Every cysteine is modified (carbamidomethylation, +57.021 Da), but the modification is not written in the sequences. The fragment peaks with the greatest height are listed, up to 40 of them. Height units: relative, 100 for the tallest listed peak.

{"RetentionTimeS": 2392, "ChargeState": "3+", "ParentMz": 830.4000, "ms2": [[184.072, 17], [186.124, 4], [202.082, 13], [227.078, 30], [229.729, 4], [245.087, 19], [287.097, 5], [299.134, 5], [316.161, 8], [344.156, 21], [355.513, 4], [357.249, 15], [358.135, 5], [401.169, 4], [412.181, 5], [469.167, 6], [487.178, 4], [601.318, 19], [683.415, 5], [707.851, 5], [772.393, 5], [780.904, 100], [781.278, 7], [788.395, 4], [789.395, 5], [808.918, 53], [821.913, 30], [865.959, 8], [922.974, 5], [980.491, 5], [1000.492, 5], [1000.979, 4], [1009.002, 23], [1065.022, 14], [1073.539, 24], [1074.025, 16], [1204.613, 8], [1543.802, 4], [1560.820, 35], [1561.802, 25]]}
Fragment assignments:
357.249: y3
683.415: y6
780.904: y13++
865.959: y15++
922.974: y16++
980.491: y17++
1009.002: y18++
245.087: b2
344.156: b3
772.393: y13-NH3++
1000.492: y18-NH3++
1065.022: y19-NH3++
227.078: b2-H2O
316.161: a3
287.097: int. GDN
358.135: int. GDNA
401.169: int. VEGD
Match: [Carbamyl]-SNVEGDNAVPMQHNNRPTQPLK
Estimated confidence: 90%
PTMs: carbamylation on the N-terminus; Elemental formula: C102H165N35O36S; Precursor mass error: -3.8 ppm; Protein match: Carbonic anhydrase 1 (CA1, P00915); Measured neutral mass: 2488.178 Da; Order not fixed by the main ion series: S1-N2, A8-V9, P10-R16, P17-Q19, P20-K22

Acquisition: Material from Homo sapiens was analysed. Sample conditions: material: saphenous vein tissue; clinical group: normal saphenous vein; extract: 0.5 M NaCl extract. The experiment used HCD for fragmentation.